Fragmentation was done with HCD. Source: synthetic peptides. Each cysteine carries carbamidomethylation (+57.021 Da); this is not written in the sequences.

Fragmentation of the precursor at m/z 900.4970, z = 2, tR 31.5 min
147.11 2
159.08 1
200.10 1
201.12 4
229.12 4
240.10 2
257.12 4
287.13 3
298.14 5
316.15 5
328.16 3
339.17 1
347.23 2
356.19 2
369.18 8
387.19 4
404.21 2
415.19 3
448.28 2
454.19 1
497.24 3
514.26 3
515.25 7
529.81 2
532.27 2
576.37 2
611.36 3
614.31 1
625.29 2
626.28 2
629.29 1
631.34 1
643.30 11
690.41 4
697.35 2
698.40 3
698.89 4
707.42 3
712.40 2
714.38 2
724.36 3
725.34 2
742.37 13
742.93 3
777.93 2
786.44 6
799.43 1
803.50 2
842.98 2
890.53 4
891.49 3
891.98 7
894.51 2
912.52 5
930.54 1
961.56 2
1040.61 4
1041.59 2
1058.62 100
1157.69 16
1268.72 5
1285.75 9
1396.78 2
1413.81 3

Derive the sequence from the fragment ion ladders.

For precursor m/z 900.4970 and charge 2+: neutral mass 1798.979 Da.

y series | from C-terminus | start H2O + H+ (19.018):
y1 147.11: +128.09 = K
y3 347.23: +200.12 = tentatively L/I + S, or T + V, order unknown
y4 448.28: +101.05 = T
y5 576.37: +128.09 = K
y6 690.41: +114.04 = N
y7 803.50: +113.09 = L/I
y8 890.53: +87.03 = S
y9 961.56: +71.03 = A
y10 1058.62: +97.06 = P
y11 1157.69: +99.07 = V
y12 1285.75: +128.06 = Q
y13 1413.81: +128.06 = Q
Intact peptide (MH+) less the final y ion: 386.18 = an open gap

The b-ion series, read from the N-terminus, with a start of 1.007 (one proton):
b2 229.12: +228.11 = tentatively D + L/I, or E + V, or M + P, order unknown
b3 316.15: +87.03 = S
b4 387.19: +71.04 = A
b5 515.25: +128.06 = Q
b6 643.30: +128.05 = Q
b7 742.37: +99.07 = V

Reading, N- to C-terminus: [gap 228.11]SAQQVPASLNKT[gap 200.12]K (unresolved stretches are given as masses). L is written for L/I.

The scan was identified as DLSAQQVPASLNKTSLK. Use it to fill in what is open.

228.11 Da is DL, whose residues add up to 228.111.
200.12 Da is SL, whose residues add up to 200.116.
The peptide's calculated mass is 1798.979 Da.

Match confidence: confident
Matched peaks: {"147.11": "y1", "347.23": "y3", "448.28": "y4", "576.37": "y5", "690.41": "y6", "803.50": "y7", "890.53": "y8", "961.56": "y9", "1058.62": "y10", "529.81": "y10++", "1157.69": "y11", "1285.75": "y12", "1413.81": "y13", "742.93": "y14++", "786.44": "y15++", "842.98": "y16++", "229.12": "b2", "316.15": "b3", "387.19": "b4", "515.25": "b5", "643.30": "b6", "742.37": "b7", "1040.61": "y10-H2O", "1041.59": "y10-NH3", "1268.72": "y12-NH3", "1396.78": "y13-NH3", "698.40": "y13-H2O++", "698.89": "y13-NH3++", "777.93": "y15-NH3++", "298.14": "b3-H2O", "369.18": "b4-H2O", "497.24": "b5-H2O", "625.29": "b6-H2O", "626.28": "b6-NH3", "724.36": "b7-H2O", "725.34": "b7-NH3", "201.12": "a2", "714.38": "a7", "891.49": "precursor-H2O++", "891.98": "precursor-NH3++", "159.08": "internal-SA", "200.10": "internal-AQ", "257.12": "internal-QQ", "287.13": "internal-SAQ", "328.16": "internal-AQQ", "356.19": "internal-QQV", "415.19": "internal-SAQQ"}